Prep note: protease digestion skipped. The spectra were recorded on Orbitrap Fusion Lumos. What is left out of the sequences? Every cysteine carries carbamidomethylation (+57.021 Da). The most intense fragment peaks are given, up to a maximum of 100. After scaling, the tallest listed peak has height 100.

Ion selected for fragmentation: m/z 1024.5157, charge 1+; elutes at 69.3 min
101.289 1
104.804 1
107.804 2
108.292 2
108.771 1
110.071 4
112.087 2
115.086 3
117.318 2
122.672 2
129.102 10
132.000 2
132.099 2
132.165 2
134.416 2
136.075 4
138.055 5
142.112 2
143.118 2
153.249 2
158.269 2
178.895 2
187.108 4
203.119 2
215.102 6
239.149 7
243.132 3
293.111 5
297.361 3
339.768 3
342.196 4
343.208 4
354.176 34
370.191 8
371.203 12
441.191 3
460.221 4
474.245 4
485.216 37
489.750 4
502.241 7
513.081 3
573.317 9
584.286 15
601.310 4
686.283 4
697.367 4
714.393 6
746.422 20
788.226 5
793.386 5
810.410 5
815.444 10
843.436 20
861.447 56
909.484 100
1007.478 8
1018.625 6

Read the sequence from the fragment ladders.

Neutral precursor mass: 1023.508 Da, from m/z 1024.5157 at charge 1+.

b fragments, read from the N-terminus, starting with one proton (1.007):
b2 215.102: +214.095 = perhaps D + V (order unknown)
b3 371.203: +156.101 = R
b4 502.241: +131.038 = M
b5 601.310: +99.069 = V
b6 714.393: +113.083 = L/I
b7 843.436: +129.043 = E
Going from the last b ion to the whole peptide (MH+ minus water): 163.07 = Y

The steps fix <gap 214.095>RMVLEY, where a mass stands for residues that they leave open. Each L may be isoleucine.

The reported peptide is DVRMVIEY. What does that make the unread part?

The gap of 214.095 is DV, calculated 214.095.
Its calculated mass is 1023.506 Da, and the precursor gives 1023.508.

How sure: very strong
Marked peaks:
810.410,y(6)
909.484,y(7)
215.102,b(2)
371.203,b(3)
502.241,b(4)
601.310,b(5)
714.393,b(6)
843.436,b(7)
293.111,y(2)-H2O
793.386,y(6)-NH3
485.216,b(4)-NH3
584.286,b(5)-NH3
697.367,b(6)-NH3
187.108,a(2)
343.208,a(3)
474.245,a(4)
573.317,a(5)
815.444,a(7)
1007.478,precursor-NH3
243.132,IE internal
112.087,imm(R-NH3)
136.075,imm(Y)